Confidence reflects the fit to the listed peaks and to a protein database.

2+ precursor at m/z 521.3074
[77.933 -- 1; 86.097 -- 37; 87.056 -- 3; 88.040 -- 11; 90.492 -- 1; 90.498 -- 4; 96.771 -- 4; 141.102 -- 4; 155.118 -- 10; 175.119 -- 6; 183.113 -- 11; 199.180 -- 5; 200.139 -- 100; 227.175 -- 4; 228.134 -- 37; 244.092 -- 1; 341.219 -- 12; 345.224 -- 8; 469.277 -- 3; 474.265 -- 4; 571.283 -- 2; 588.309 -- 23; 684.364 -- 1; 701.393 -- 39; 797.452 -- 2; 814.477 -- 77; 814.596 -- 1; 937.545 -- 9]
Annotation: {"200.139": "a2", "814.477": "y7", "701.393": "y6", "86.097": "imm(L/I)", "228.134": "b2", "588.309": "y5", "341.219": "b3", "345.224": "y3", "175.119": "y1", "199.180": "int. IL-CO", "474.265": "y4", "227.175": "int. IL", "87.056": "a1", "571.283": "y5-NH3", "797.452": "y7-NH3", "684.364": "y6-NH3", "244.092": "int. NE"}
Match: NILLNEGLR (moderate, 65%); else NILLNEGIR (very weak, 30%)
I/L variants: identical fragment masses.
Neutral mass: 1040.600 Da

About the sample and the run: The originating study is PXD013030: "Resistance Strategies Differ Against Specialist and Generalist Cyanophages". Experimental condition: organism: Synechococcus; treatment: cyanophage infection. Enzymatic digestion was performed using trypsin. For these measurements the instrument was Q Exactive and fragmentation was done by HCD.